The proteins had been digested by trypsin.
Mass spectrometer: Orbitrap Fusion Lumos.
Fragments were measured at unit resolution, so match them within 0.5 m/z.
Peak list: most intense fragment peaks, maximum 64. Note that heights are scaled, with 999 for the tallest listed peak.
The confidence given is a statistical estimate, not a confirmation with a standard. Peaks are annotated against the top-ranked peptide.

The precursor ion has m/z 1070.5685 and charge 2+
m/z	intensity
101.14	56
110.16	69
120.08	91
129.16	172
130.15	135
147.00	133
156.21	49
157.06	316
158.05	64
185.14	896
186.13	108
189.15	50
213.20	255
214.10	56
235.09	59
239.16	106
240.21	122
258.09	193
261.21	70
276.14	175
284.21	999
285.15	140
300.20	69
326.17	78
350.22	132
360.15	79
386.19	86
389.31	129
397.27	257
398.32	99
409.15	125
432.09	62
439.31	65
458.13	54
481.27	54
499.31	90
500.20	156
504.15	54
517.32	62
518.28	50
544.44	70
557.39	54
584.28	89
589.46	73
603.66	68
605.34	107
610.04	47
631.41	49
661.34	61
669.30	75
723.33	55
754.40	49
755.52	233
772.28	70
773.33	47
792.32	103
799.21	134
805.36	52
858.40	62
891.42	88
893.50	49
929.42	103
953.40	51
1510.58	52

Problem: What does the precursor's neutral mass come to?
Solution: First m/z − 1.00728, then × 2: 2139.122 Da.

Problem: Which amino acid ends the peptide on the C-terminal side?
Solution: Lysine, i.e. K.

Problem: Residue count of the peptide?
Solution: A total of 20 residues.

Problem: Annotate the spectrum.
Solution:
y1 +K: 147.00
y2 +E: 276.14
y3 +I: 389.31
y4 +Q: 517.32
y7 +STS: 792.32
y8 +T: 893.50
y14(2+): 755.52
y15(2+) +S: 799.21
y17(2+) +LF: 929.42
b2 +AI: 185.14
b3 +V: 284.21
b4 +L: 397.27
b5 +F: 544.44
b6 +S: 631.41
y1-H2O: 129.16
y2-H2O: 258.09
y4-H2O: 499.31
y4-NH3: 500.20
a2: 157.06
immonium H: 110.16
immonium F: 120.08
b4 13C: 398.32

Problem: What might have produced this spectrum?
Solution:
1) AIVLFSPDHPGLTSTSQIEK (99%)